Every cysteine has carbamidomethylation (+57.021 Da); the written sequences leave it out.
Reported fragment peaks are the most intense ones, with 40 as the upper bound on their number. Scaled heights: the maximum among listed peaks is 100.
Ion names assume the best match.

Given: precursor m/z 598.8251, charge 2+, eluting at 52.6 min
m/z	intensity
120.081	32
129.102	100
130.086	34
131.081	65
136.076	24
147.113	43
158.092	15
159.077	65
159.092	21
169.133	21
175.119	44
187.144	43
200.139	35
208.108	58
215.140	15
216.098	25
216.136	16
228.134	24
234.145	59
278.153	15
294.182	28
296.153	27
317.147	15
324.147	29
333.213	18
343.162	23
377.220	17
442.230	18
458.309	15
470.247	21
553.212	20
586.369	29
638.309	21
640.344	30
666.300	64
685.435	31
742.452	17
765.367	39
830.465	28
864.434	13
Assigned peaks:
mz,ion
147.113,y1
234.145,y2
333.213,y3
324.147,b2
553.212,b4
666.300,b5
765.367,b6
864.434,b7
129.102,y1-H2O
130.086,y1-NH3
216.136,y2-H2O
296.153,a2
638.309,a5
343.162,internal DNI
442.230,internal DNIV
159.092,immonium W
Best hit: HWDNIVVVSK (prob. 0.99)
Mods: none
Elemental formula: C55H85N15O15
Share of listed intensity explained: 43%
Protein: tRNA sulfurtransferase (thiI, B4EU34)
Precursor neutral mass: 1195.636 Da

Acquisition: The study covers Candida albicans and Proteus mirabilis HI4320. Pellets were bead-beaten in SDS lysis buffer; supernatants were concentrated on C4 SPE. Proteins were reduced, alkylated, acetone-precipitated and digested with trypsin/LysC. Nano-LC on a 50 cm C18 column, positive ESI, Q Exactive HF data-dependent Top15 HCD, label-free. The sample: strain: HI4320; medium: KBM cell culture medium; treatment: none (unconditioned medium); time: 5 h. The proteins underwent trypsin digestion. The mass spectrometer used for acquisition was Q Exactive HF.